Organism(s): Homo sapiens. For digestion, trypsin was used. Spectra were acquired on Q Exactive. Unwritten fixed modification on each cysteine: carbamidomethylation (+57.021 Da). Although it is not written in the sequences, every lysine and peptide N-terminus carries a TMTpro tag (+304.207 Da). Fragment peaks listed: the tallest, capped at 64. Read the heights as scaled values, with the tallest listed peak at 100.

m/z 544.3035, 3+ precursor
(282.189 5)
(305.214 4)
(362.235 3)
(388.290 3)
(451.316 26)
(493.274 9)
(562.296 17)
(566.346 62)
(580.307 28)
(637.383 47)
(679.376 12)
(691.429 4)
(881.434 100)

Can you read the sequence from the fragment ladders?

In neutral form, the 3+ precursor at m/z 544.3035 has a mass of 1629.889 Da.

y-ion ladder, read starting at the C-terminus, from H2O plus a proton (19.018):
y1 451.316: +432.298 = K(+304.21)
y2 566.346: +115.030 = D
y3 637.383: +71.037 = A
Interval from the last y ion to the full peptide (MH+): 993.51 = a gap (residues unknown)

The b ladder begins at 1.007 (a proton) and is read from the N-terminus:
b1 362.235: +361.228 = G with the terminal +304.21
b2 493.274: +131.039 = M
b3 580.307: +87.033 = S
b4 679.376: +99.069 = V
b6 881.434: +202.058 = a gap that fits A + M, or D + S (order open)

Across the two ladders, b 881.434 to the complement of y 637.383: 113.09 = L/I

These steps get as far as GMSV[gap 202.058]LADK, leaving the gaps open. Each L may be isoleucine.

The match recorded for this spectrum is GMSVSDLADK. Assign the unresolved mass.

202.058 = SD (calculated 202.059)
Its calculated mass is 1629.889 Da, and the precursor gives 1629.889.

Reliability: near certain
Matched peaks:
mz,ion
305.214,whole tag
362.235,b1
451.316,y1
493.274,b2
562.296,b3-H2O
566.346,y2
580.307,b3
637.383,y3
679.376,b4
881.434,b6